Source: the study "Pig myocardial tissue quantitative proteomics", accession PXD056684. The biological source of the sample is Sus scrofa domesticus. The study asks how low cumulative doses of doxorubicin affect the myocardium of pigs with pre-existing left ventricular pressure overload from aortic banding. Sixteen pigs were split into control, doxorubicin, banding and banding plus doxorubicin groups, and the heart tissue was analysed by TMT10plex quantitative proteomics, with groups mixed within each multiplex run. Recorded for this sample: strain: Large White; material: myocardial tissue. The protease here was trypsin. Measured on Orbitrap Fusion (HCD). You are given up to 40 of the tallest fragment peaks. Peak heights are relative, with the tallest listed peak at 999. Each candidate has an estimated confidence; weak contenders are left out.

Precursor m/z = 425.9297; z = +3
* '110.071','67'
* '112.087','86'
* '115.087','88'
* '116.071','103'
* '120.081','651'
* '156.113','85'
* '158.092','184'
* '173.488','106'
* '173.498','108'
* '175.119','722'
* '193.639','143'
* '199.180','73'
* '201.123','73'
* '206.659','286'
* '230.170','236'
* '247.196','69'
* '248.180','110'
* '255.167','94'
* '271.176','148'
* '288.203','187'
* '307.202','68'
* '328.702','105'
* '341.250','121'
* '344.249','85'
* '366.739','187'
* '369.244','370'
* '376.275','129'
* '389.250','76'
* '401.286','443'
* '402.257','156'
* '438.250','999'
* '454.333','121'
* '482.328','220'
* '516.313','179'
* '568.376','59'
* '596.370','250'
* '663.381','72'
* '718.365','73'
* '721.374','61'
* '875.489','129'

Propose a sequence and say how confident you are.
(tmt)-RLNFDLLR (confident, 99%)

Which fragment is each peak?
112.09 imm R-NH3, 120.08 imm F, 158.09 y1-NH3, 175.12 y1, 193.64 b1++, 230.17 cleaved tag, 271.18 y2-NH3, 288.20 y2, 307.20 b3++, 401.29 y3, 438.25 b5++, 482.33 b2-NH3, 516.31 y4, 596.37 b3-NH3, 663.38 y5, 875.49 b5

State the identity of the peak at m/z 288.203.
The annotation at m/z 288.203 is y2, which stands for the last 2 residues (LR), charge 1+.

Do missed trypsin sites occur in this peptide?
The peptide has 1, after R1.

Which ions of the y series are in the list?
y1, y2, y3, y4 and y5.

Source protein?
Myosin-binding protein C, cardiac-type (A0A8D1JYK6), residues 1005 to 1012; it is shared, with other genes numbering 28.